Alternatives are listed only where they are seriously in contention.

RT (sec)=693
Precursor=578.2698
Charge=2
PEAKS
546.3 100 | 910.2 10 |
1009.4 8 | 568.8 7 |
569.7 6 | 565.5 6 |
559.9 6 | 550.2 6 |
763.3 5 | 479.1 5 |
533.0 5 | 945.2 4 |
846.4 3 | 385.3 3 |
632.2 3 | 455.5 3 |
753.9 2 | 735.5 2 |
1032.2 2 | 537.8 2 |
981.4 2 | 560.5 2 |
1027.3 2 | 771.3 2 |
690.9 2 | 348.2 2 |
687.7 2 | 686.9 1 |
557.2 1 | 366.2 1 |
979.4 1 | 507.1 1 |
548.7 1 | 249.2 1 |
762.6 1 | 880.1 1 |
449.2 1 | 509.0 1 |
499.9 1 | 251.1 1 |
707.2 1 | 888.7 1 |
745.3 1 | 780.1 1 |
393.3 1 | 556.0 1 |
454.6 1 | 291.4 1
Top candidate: RVEC[Carbamidomethyl]SMM[Oxidation]VK
Confidence: 98%
Mods: carbamidomethylation on C4 and oxidation on M7; Formula: C45H82N14O15S3; Precursor error: +0.4 ppm; Share of listed intensity explained: 13%; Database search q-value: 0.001; Protein: Radical SAM core domain-containing protein (C8U37_1309, A0A2T5I8U1); Protein positions: 452-460; Measured neutral mass: 1154.525 Da
Annotation: b3 385.3 | b5 632.2 | b6 763.3 | b7 910.2 | b8 1009.4

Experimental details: This sample is of Trichococcus patagoniensis origin. Sample details: strain: DSM 18806T; material: cells; treatment: growth at 30 °C; extract: French press lysate, in-gel tryptic digest; fraction: gel slice b. Peptides were generated by digestion with trypsin. Recorded with CID fragmentation (instrument: LTQ Orbitrap). Expect fragment mass errors of up to 0.5 m/z.